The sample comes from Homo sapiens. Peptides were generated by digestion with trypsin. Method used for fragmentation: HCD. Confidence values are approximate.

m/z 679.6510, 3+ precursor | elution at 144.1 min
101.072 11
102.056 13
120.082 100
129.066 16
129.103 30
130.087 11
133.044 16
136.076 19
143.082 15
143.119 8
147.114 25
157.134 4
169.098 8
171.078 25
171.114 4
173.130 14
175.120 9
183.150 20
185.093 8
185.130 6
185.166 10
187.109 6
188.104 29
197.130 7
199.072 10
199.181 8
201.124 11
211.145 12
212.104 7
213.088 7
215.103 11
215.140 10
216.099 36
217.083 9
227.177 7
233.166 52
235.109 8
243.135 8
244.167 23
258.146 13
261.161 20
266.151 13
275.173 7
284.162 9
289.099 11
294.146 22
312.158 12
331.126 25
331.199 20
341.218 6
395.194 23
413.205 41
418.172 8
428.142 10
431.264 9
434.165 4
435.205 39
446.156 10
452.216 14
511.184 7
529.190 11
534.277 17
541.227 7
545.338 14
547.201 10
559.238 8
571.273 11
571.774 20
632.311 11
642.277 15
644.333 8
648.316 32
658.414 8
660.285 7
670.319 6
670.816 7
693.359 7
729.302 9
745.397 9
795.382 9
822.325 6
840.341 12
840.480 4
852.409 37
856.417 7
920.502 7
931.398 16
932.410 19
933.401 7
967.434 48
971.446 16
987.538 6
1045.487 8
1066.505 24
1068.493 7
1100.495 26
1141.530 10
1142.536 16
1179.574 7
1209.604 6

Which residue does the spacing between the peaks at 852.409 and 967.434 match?
Observed difference: 115.025. Matching residue: aspartate (D). Residue mass: 115.027.

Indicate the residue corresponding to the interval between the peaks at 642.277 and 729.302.
The residue matching the gap of 87.025 is serine (S), residue mass 87.032.

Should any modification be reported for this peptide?
Yes; cyclisation to pyroglutamate on the N-terminus and carbamidomethylation on C17.

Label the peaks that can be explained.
{"y1 +K": 147.114, "y2 +Q": 275.173, "y3 +C[Carbamidomethyl]": 435.205, "y4 +V": 534.277, "y5 +N": 648.316, "y6 +F": 795.382, "y7 +G": 852.409, "y8 +D": 967.434, "y9 +V": 1066.505, "b2 +[Gln->pyro-Glu]-QT": 213.088, "b3 +V": 312.158, "b4 +T": 413.205, "b7 +GGD": 642.277, "b8 +S": 729.302, "b10 +EI": 971.446, "y1-H2O": 129.103, "y1-NH3": 130.087, "y2-NH3": 258.146, "b3-H2O": 294.146, "b4-H2O": 395.194, "b5-H2O": 452.216, "b9-H2O": 840.341, "a2": 185.093, "a3": 284.162, "int TGG": 216.099, "int TGGD": 331.126, "immonium Q": 101.072, "immonium E": 102.056, "immonium F": 120.082, "immonium C(cam)": 133.044}

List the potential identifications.
1. [Gln->pyro-Glu]-QTVTGGDSEIVDGFNVC[Carbamidomethyl]QK 0.99

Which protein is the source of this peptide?
Gamma-butyrobetaine dioxygenase (BBOX1, O75936), residues 222 to 240.

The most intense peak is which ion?
m/z 120.082 is immonium F: the immonium ion of phenylalanine.

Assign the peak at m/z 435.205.
At m/z 435.205: y3, corresponding to the last 3 residues (CQK), charge 1+.

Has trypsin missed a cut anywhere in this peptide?
There are none.